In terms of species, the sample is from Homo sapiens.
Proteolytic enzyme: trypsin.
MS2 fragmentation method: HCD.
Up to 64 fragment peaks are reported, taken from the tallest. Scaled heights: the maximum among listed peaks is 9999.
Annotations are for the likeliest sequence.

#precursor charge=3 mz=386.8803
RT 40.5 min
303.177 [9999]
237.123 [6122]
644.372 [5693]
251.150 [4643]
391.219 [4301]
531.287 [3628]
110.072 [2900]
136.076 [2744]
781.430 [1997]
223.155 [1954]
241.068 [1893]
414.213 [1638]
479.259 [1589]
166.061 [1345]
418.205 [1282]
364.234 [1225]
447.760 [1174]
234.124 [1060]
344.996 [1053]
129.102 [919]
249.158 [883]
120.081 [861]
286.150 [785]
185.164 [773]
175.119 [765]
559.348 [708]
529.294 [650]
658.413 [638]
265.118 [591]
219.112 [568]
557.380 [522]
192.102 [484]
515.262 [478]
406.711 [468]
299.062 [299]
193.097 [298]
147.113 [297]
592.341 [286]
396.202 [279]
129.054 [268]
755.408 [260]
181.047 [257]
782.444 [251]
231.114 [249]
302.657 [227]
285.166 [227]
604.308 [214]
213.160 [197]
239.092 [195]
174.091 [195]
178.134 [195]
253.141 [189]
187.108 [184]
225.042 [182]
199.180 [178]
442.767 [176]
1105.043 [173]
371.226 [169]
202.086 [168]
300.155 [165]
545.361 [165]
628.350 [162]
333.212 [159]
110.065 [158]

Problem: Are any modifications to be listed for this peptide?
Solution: None to report.

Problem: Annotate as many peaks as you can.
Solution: y1 +R = 175.119, y2 +Q = 303.177, y3 +D = 418.205, y4 +I = 531.287, y5 +I = 644.372, y6 +H = 781.430, y6++ = 391.219, y7++ +I = 447.760, y8++ +Y = 529.294, b2 +TY = 265.118, b4 +IH = 515.262, b5 +I = 628.350, y2-H2O = 285.166, y2-NH3 = 286.150, a2 = 237.123, int(IH-CO) = 223.155, int(IH) = 251.150, int(IHI) = 364.234, int(YIH) = 414.213, int(HIID) = 479.259, imm H = 110.072, imm Y = 136.076

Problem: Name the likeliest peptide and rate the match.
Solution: TYIHIIDQR
P(correct): 99%

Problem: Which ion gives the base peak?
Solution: The peak at m/z 303.177 comes from y2, that is, the last 2 residues (QR), charge 1+.